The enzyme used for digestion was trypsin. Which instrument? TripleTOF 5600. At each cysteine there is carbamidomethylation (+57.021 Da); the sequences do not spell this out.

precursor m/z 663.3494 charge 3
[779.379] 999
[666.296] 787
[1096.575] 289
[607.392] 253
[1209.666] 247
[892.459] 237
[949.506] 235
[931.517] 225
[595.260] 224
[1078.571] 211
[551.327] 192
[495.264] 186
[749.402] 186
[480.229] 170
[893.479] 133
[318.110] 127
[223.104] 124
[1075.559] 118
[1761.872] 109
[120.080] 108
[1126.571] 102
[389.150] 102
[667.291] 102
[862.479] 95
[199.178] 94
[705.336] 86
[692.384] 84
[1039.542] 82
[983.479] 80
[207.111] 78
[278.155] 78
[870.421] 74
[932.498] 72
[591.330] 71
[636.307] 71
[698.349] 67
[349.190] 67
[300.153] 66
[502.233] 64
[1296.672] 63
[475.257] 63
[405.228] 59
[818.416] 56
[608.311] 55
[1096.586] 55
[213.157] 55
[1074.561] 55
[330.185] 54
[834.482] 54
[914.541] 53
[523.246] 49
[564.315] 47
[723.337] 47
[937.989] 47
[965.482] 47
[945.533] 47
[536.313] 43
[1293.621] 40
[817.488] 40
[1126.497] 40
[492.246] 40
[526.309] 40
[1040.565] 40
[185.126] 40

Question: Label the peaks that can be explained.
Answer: y2 278.155, y3 349.190, y4 480.229, y5 595.260, y6 666.296, y7 779.379, y8 892.459, y9 1039.542, y10 1126.571, y12 1296.672, y16 1761.872, y17 2+ 937.989, b5 564.315, b6 692.384, b7 749.402, b8 862.479, b9 949.506, b9 2+ 475.257, b10 1096.575, b11 1209.666, b9-H2O 931.517, b9-NH3 932.498, b10-H2O 1078.571, a2 199.178, a8 834.482, internal LAD 300.153, internal ADM 318.110, internal ADMA 389.150, immonium F 120.080

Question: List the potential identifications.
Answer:
  LLAEHQGISFLLADMAMK (99%)

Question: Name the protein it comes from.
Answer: Medium-chain specific acyl-CoA dehydrogenase, mitochondrial (ACADM, P41367), residues 312 to 329; number of other genes with the same peptide: 6.

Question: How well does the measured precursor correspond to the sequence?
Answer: -0.4 ppm, based on a calculated m/z of 663.3496.